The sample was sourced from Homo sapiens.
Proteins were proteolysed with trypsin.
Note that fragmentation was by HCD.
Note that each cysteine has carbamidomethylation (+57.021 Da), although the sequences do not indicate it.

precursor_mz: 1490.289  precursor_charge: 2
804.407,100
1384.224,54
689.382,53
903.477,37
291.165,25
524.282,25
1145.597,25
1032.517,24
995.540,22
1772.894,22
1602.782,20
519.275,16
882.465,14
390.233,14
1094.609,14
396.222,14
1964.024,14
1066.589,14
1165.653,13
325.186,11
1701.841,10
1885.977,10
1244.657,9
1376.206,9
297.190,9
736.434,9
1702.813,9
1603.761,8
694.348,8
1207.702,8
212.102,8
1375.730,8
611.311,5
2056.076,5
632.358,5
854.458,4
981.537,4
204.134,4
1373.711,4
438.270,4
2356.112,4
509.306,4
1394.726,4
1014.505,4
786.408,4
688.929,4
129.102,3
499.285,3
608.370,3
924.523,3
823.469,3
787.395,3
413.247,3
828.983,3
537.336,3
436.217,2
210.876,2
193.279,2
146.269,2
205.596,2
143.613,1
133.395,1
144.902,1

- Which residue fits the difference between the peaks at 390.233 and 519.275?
  The peaks are 129.042 apart, matching glutamate (E) with residue mass 129.043.

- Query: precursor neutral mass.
  2978.563 Da, from (m/z − 1.00728) × 2.

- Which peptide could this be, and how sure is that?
  LVPGGLAQSTGLLAVNDEVLEVN(deam)GIEVSGK
Chance of being right: 0.99
Other candidates: none

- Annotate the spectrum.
  129.102 is y1-H2O | 204.134 is y2 | 212.102 is int PGG | 291.165 is y3 | 325.186 is int PGGL | 390.233 is y4 | 396.222 is int PGGLA | 519.275 is y5 | 524.282 is int PGGLAQ | 537.336 is b6 | 608.370 is b7 | 632.358 is y6 | 689.382 is y7 | 736.434 is b8 | 804.407 is y8 | 823.469 is b9 | 903.477 is y9 | 924.523 is b10 | 981.537 is b11 | 1014.505 is y10-H2O | 1032.517 is y10 | 1094.609 is b12 | 1145.597 is y11 | 1207.702 is b13 | 1244.657 is y12 | 1373.711 is y13 | 1384.224 is y28(2+) | 1602.782 is y15 | 1701.841 is y16 | 1772.894 is y17 | 1885.977 is y18 | 2056.076 is y20

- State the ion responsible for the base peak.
  You are looking at y8 at m/z 804.407, which corresponds to the last 8 residues (NGIEVSGK), charge 1+.

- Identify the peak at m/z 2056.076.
  The ion y20 gives the peak at m/z 2056.076; it corresponds to the last 20 residues (GLLAVNDEVLEVNGIEVSGK), charge 1+.